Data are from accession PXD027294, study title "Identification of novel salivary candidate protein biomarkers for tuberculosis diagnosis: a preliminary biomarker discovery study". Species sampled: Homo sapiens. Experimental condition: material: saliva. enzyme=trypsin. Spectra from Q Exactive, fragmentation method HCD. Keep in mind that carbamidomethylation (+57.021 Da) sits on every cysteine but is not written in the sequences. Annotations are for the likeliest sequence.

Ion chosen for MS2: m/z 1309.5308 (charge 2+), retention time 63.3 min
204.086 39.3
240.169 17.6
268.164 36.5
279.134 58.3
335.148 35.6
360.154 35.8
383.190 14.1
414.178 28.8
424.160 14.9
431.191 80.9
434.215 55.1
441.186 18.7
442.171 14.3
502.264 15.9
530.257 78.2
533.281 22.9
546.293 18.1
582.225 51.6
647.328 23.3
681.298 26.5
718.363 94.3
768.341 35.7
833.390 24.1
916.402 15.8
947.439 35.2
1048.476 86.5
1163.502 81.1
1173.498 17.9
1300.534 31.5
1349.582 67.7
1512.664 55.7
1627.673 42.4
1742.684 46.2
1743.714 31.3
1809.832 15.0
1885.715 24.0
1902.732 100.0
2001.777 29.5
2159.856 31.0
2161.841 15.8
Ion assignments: {"1902.73": "y15+", "718.36": "y6+", "1048.48": "y9+", "1163.50": "y10+", "1349.58": "y11+", "1512.66": "y12+", "434.22": "y3+", "1742.68": "y14+", "1627.67": "y13+", "335.15": "y2+", "947.44": "y8+", "1300.53": "precursor-H2O++", "2159.86": "y18+", "2001.78": "y16+", "833.39": "y7+", "1885.72": "y15-NH3+", "647.33": "y5+", "533.28": "y4+", "441.19": "b4-H2O+", "442.17": "b4-NH3+"}
First choice: QGSWGTVCDDYWDTNDANVVCR, 99%
PTMs: only the fixed ones
Calculated mass: 2617.0598 Da
Explained intensity: 59%
Bond coverage: 16 of 21
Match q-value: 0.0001
Source protein: Scavenger receptor cysteine-rich domain-containing protein DMBT1 (DMBT1, Q9UGM3)
Protein positions: 1527-1548
Protein's organism: Homo sapiens
Measured neutral mass: 2617.047 Da
Peptide ends: one end was not made by the enzyme
Order not fixed by the main ion series: Q1-W4, G5-T6, C21-R22